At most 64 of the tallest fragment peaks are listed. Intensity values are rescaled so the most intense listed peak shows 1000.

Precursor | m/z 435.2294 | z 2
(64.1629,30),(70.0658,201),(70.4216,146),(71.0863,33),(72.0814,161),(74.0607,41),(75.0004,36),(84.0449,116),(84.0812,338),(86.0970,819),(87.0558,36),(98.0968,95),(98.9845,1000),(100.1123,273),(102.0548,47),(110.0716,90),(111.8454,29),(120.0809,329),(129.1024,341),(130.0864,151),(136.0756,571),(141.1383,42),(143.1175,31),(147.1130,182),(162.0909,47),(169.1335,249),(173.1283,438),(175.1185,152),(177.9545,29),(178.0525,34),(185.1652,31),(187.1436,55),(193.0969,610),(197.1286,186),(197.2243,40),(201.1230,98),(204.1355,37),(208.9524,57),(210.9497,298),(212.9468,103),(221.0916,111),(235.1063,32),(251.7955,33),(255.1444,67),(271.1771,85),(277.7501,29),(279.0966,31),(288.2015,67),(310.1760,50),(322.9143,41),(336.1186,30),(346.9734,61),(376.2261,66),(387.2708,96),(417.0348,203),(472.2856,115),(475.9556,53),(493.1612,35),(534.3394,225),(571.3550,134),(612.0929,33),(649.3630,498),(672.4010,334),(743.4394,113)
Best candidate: GYDFVIR
How sure: 0.99
Chemical formula: C41H60N10O11 | Calculated monoisotopic mass: 868.4443 Da | Error: -0.1 ppm | Bond coverage: 5 of 6 | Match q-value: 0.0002 | Protein match: Carboxypeptidase-like regulatory domain-containing protein (SAMN05444388_105209, A0A1M5P2J0) | Species: Flavobacterium johnsoniae | Measured neutral mass: 868.444 Da
Assignments:
| m/z | ion |
|---|---|
| 72.0814 | imm(V) |
| 86.0970 | imm(L/I) |
| 120.0809 | imm(F) |
| 136.0756 | imm(Y) |
| 175.1185 | y(1) |
| 193.0969 | a(2) |
| 221.0916 | b(2) |
| 271.1771 | y(2)-NH3 |
| 288.2015 | y(2) |
| 336.1186 | b(3) |
| 387.2708 | y(3) |
| 534.3394 | y(4) |
| 649.3630 | y(5) |

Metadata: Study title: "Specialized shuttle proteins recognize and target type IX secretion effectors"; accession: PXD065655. Sample origin: Flavobacterium johnsoniae. Sample details: strain: CJ1827 (streptomycin-resistant derivative of ATCC 17061); material: cell lysate; medium: Casitone Yeast Extract (CYE); extract: anti-GFP co-immunoprecipitation after DSSO cross-linking. Peptides were produced with trypsin as the protease. The data come from Q Exactive Plus. The peak lists were processed by MaxQuant, which moves fragments of known charge to their 1+ m/z.